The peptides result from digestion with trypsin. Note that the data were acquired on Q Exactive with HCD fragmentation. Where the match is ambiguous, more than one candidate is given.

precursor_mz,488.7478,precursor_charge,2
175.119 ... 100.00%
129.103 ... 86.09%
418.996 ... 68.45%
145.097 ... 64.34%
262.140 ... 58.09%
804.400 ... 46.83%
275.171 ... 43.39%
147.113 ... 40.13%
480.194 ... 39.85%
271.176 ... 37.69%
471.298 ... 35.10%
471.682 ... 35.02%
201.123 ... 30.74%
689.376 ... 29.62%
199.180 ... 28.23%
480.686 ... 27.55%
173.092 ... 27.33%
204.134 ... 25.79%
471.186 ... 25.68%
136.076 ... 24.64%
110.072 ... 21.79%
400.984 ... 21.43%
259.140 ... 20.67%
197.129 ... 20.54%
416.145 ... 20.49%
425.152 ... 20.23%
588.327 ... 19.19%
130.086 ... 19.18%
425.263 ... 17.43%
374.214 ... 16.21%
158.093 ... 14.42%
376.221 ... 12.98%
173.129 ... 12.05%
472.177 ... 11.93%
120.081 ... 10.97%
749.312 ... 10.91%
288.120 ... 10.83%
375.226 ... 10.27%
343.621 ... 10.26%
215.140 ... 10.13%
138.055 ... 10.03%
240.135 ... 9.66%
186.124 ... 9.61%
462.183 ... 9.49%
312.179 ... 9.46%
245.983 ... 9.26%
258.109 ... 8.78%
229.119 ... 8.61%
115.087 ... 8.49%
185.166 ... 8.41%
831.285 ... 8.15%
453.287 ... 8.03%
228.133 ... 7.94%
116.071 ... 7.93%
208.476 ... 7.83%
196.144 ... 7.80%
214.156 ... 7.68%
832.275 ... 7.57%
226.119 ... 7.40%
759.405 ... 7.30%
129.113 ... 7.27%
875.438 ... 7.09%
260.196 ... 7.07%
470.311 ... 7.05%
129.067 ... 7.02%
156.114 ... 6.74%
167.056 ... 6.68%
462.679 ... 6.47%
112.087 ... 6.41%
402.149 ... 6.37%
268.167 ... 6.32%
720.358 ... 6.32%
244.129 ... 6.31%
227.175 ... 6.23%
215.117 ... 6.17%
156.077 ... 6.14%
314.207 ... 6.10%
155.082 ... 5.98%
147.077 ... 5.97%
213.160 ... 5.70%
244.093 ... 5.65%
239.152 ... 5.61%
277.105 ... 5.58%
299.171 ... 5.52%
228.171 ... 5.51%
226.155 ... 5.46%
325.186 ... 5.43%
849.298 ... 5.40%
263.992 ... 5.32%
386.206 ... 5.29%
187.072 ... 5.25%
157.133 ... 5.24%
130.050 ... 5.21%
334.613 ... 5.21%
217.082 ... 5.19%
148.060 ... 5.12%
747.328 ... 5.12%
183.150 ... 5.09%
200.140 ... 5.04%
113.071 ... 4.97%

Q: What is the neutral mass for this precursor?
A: The neutral mass is 975.481 Da, from (m/z − 1.00728) × 2.

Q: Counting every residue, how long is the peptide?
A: Residues: 8.

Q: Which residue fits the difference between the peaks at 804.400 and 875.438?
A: The interval measures 71.038 and matches alanine (A), residue mass 71.037.

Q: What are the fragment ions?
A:
175.119 → y1+ +R
312.179 → y2+ +H
425.263 → y3+ +L
588.327 → y4+ +Y
689.376 → y5+ +T
804.400 → y6+ +D
875.438 → y7+ +A
173.092 → b2+ +TA
288.120 → b3+ +D
158.093 → y1-NH3+
155.082 → b2-H2O+
145.097 → a2+
110.072 → immonium H
112.087 → immonium R-NH3
129.113 → immonium R
136.076 → immonium Y

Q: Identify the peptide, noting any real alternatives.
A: TADTYLHR
Confidence: 99%

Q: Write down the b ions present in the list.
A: b2 and b3.

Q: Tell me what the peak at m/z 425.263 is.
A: Peak at m/z 425.263, assigned y3+: the last 3 residues (LHR), charge 1+.

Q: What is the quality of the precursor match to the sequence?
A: The calculated m/z equals 488.7460; accordingly, the error equals +3.7 ppm.

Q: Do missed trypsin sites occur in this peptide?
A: It has none.